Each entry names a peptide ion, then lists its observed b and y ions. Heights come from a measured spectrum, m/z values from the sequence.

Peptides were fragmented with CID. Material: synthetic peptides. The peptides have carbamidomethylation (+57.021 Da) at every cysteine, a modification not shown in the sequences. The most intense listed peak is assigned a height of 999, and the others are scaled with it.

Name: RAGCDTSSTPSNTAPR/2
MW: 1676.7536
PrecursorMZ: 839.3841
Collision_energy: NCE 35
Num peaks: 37
272.172 28 y(2)
285.167 1 b(3)
343.209 27 y(3)
422.220 1 y(8)++
444.257 24 y(4)
445.198 37 b(4)
468.696 1 b(9)++
509.252 1 y(10)++
517.222 2 b(10)++
558.299 19 y(5)
559.775 14 y(11)++
560.225 781 b(5)
617.289 9 y(12)++
645.331 8 y(6)
661.272 41 b(6)
668.283 27 b(13)++
697.304 4 y(13)++
703.802 5 b(14)++
742.384 140 y(7)
748.304 37 b(7)
752.328 4 b(15)++
761.334 9 y(15)++
843.432 10 y(8)
930.464 36 y(9)
936.384 118 b(9)
1017.496 59 y(10)
1033.437 5 b(10)
1118.544 999 y(11)
1120.469 44 b(11)
1233.571 19 y(12)
1234.512 56 b(12)
1335.559 38 b(13)
1393.601 2 y(13)
1406.596 164 b(14)
1450.623 41 y(14)
1503.649 29 b(15)
1521.660 78 y(15)

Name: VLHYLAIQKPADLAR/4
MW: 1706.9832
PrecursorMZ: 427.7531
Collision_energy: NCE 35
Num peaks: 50
123.582 1 y(2)++
175.119 16 y(1)
180.124 27 y(3)++
213.160 21 b(2)
237.637 11 y(4)++
246.156 188 y(2)
257.145 13 b(4)++
257.489 13 y(7)+++
273.156 1 y(5)++
300.175 895 y(8)+++
313.687 150 b(5)++
321.682 65 y(6)++
337.870 668 y(9)+++
349.205 274 b(6)++
350.219 66 b(3)
356.218 30 b(9)+++
359.240 150 y(3)
361.549 158 y(10)+++
385.730 187 y(7)++
388.569 12 b(10)+++
399.243 34 y(11)+++
405.747 179 b(7)++
412.248 31 b(11)+++
449.759 719 y(8)++
450.591 535 b(12)+++
453.598 37 y(12)+++
469.777 34 b(8)++
474.267 40 y(4)
488.285 10 b(13)+++
499.284 420 y(13)+++
506.301 949 y(9)++
511.964 7 b(14)+++
513.282 47 b(4)
536.979 999 y(14)+++
541.819 802 y(10)++
545.304 14 y(5)
582.350 7 b(10)++
598.362 222 y(11)++
617.869 28 b(11)++
626.366 173 b(5)
642.357 270 y(6)
675.382 360 b(12)++
679.893 59 y(12)++
697.403 651 b(6)
731.924 12 b(13)++
770.452 33 y(7)
810.487 42 b(7)
898.510 2 y(8)
938.546 13 b(8)
1066.641 2 b(9)

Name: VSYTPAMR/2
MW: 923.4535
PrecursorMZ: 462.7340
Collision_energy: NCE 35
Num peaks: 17
175.119 14 y(1)
187.108 253 b(2)
237.628 35 y(4)++
288.152 13 y(5)++
306.159 5 y(2)
350.171 43 b(3)
369.684 171 y(6)++
377.197 18 y(3)
413.200 30 y(7)++
451.219 332 b(4)
474.249 651 y(4)
548.271 6 b(5)
575.297 384 y(5)
619.309 6 b(6)
738.360 999 y(6)
750.349 16 b(7)
825.392 175 y(7)

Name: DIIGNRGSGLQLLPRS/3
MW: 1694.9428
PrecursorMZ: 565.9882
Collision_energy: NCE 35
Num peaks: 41
180.106 1 y(3)++
229.118 107 b(2)
236.648 4 y(4)++
262.151 7 y(2)
293.190 6 y(5)++
335.188 2 b(6)++
342.202 50 b(3)
357.219 66 y(6)++
359.204 321 y(3)
399.224 11 b(4)
407.214 17 b(8)++
413.761 18 y(7)++
435.725 21 b(9)++
442.272 42 y(8)++
472.288 246 y(4)
485.788 14 y(9)++
492.267 105 b(10)++
513.267 55 b(5)
514.298 46 y(10)++
556.296 254 b(11)++
585.372 251 y(5)
592.349 14 y(11)++
612.838 218 b(12)++
649.370 48 y(12)++
669.368 389 b(6)
669.380 389 b(13)++
677.881 344 y(13)++
713.430 111 y(6)
717.907 9 b(14)++
726.389 29 b(7)
734.423 999 y(14)++
790.965 2 y(15)++
813.421 24 b(8)
826.515 4 y(7)
870.443 30 b(9)
883.536 17 y(8)
970.568 2 y(9)
983.527 41 b(10)
1027.589 2 y(10)
1111.585 11 b(11)
1224.670 2 b(12)

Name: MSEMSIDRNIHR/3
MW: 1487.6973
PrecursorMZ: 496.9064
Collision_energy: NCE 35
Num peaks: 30
156.593 1 y(2)++
175.119 13 y(1)
213.135 2 y(3)++
219.080 44 b(2)
270.156 1 y(4)++
312.178 11 y(2)
348.122 62 b(3)
348.207 62 y(5)++
405.720 22 y(6)++
425.262 8 y(3)
462.262 34 y(7)++
475.707 20 b(8)++
479.163 41 b(4)
505.778 94 y(8)++
532.729 5 b(9)++
539.305 9 y(4)
566.195 6 b(5)
571.298 197 y(9)++
589.271 2 b(10)++
635.820 548 y(10)++
657.800 11 b(11)++
679.279 999 b(6)
679.336 999 y(11)++
695.406 8 y(5)
794.306 4 b(7)
810.433 1 y(6)
923.517 1 y(7)
950.407 1 b(8)
1064.450 1 b(9)
1177.534 1 b(10)

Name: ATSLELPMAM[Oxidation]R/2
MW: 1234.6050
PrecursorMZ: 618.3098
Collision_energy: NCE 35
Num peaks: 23
173.092 3 b(2)
175.119 10 y(1)
260.124 27 b(3)
311.146 22 y(5)++
322.154 54 y(2)
373.208 80 b(4)
393.191 55 y(3)
432.209 38 y(7)++
488.751 71 y(8)++
502.251 394 b(5)
524.232 78 y(4)
532.267 412 y(9)++
582.791 56 y(10)++
621.285 104 y(5)
712.388 35 b(7)
734.369 999 y(6)
843.428 48 b(8)
863.411 835 y(7)
914.465 25 b(9)
976.495 134 y(8)
1061.501 145 b(10)
1063.527 115 y(9)
1164.575 1 y(10)

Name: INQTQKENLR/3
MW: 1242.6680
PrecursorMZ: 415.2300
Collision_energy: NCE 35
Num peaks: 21
175.119 46 y(1)
228.134 137 b(2)
266.148 2 y(4)++
288.203 28 y(2)
330.195 67 y(5)++
356.193 37 b(3)
357.201 61 b(6)++
394.225 95 y(6)++
421.722 10 b(7)++
444.749 324 y(7)++
457.241 18 b(4)
508.778 911 y(8)++
531.289 75 y(4)
535.285 12 b(9)++
565.799 999 y(9)++
585.299 10 b(5)
659.383 10 y(5)
713.394 5 b(6)
787.442 5 y(6)
842.437 2 b(7)
888.490 2 y(7)

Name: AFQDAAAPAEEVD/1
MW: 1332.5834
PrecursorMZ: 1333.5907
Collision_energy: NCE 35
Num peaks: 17
462.198 6 b(4)
491.198 6 y(4)
533.235 11 b(5)
604.273 29 b(6)
659.288 999 y(6)
675.310 179 b(7)
730.325 344 y(7)
772.362 10 b(8)
801.362 60 y(8)
843.400 45 b(9)
872.400 56 y(9)
972.442 159 b(10)
987.427 43 y(10)
1101.485 299 b(11)
1115.485 44 y(11)
1200.553 638 b(12)
1262.554 7 y(12)

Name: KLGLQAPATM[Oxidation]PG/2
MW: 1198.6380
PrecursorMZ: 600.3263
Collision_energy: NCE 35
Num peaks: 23
173.092 100 y(2)
242.186 10 b(2)
299.208 4 b(3)
320.127 44 y(3)
354.724 1 b(7)++
412.292 27 b(4)
421.175 24 y(4)
440.766 5 b(9)++
492.212 15 y(5)
514.284 180 b(10)++
540.350 84 b(5)
562.810 49 b(11)++
589.265 147 y(6)
611.388 149 b(6)
660.302 75 y(7)
708.440 12 b(7)
779.477 55 b(8)
788.361 14 y(8)
880.525 82 b(9)
901.445 4 y(9)
958.466 14 y(10)
1027.560 999 b(10)
1071.550 1 y(11)